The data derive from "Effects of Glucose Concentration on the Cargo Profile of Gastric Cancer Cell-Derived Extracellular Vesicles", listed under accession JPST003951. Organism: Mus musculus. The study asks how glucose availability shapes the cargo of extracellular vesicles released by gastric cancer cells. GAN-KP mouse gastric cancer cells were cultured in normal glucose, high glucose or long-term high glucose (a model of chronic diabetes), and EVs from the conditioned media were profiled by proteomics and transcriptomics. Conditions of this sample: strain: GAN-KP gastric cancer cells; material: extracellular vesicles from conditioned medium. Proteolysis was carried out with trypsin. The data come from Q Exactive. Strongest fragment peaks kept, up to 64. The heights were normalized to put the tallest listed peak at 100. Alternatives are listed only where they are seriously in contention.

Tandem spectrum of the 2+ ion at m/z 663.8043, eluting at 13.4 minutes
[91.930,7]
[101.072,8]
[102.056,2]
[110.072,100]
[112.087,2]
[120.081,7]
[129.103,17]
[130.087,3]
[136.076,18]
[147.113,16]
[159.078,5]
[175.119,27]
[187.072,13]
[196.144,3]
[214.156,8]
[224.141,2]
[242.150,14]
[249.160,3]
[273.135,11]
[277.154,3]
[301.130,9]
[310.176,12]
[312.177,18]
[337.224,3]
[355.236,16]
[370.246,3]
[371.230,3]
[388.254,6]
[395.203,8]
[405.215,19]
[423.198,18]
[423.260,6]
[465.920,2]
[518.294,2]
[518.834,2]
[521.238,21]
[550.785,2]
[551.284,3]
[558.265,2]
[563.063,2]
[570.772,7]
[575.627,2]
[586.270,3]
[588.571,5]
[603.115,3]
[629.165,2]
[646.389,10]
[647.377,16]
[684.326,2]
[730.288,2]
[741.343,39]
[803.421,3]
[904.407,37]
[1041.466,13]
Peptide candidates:
1. DAVHYGGWEHR (confident)
Modified residues: none
Monoisotopic mass: 1325.5901 Da
Precursor error: +2.9 ppm
Matched intensity: 62%
Bond coverage: 7 of 10
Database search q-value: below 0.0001
Organism: Mus musculus
Observed mass: 1325.594 Da
Fragment assignments:
ion	m/z
immonium E	102.056
immonium H	110.072
immonium R-NH3	112.087
immonium Y	136.076
a2	159.078
y1	175.119
b2	187.072
internal HY-CO	273.135
internal HY	301.130
y2	312.177
a4	395.203
b4	423.198
y8(2+)	521.238
a5	558.265
y9(2+)	570.772
b5	586.270
y5	684.326
y6	741.343
y7	904.407
y8	1041.466